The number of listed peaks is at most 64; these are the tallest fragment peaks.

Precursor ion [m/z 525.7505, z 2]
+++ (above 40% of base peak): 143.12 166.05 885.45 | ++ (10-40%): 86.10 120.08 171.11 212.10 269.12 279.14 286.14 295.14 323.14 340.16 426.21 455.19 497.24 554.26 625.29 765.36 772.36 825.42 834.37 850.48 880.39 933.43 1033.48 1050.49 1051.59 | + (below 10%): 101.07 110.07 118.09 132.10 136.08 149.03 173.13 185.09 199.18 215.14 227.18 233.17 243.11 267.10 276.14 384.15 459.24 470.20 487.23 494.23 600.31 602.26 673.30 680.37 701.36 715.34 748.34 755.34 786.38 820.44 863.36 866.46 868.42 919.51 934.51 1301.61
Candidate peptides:
* AVDPNGAFLM[Oxidation]	0.99
Formula: C46H71N11O15S | Calculated mass: 1049.4852 Da | Precursor mass error: +1.2 ppm | Bond coverage: 7 of 9 | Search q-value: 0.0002 | Organism: Homo sapiens | Residues whose order the peaks leave open: A1-V2, P4-N5
Fragment ions: y_1 at 166.05, y_2 at 279.14, y_3 at 426.21, y_7 at 765.36, y_8 at 880.39, b_2 at 171.11, b_3 at 286.14, b_5 at 497.24, b_6 at 554.26, b_7 at 625.29, b_8 at 772.36, b_9 at 885.45, y_2-CH4SO at 215.14, y_7-CH4SO at 701.36, y_7-NH3 at 748.34, y_8-NH3 at 863.36, b_8-NH3 at 755.34, b_9-NH3 at 868.42, a_2 at 143.12, precursor at 1050.49, int(PN) at 212.10, int(NGA) at 243.11, int(PNG) at 269.12, int(GAF) at 276.14, int(PNGA) at 340.16, int(DPNG) at 384.15, int(PNGAF) at 487.23, int(PNGAFL) at 600.31, immonium L/I at 86.10, immonium F at 120.08

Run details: Material from Homo sapiens was analysed. The sample: run type: fraction series; strain: SK-N-MC expressing HLA-A*02:01; material: cells; health: Ewing sarcoma; treatment: untreated; extract: HLA class I peptides (bb7.2 immunoprecipitation); fraction: 4. A protease was not used on the sample before the peptides were measured. Instrument: Orbitrap Fusion.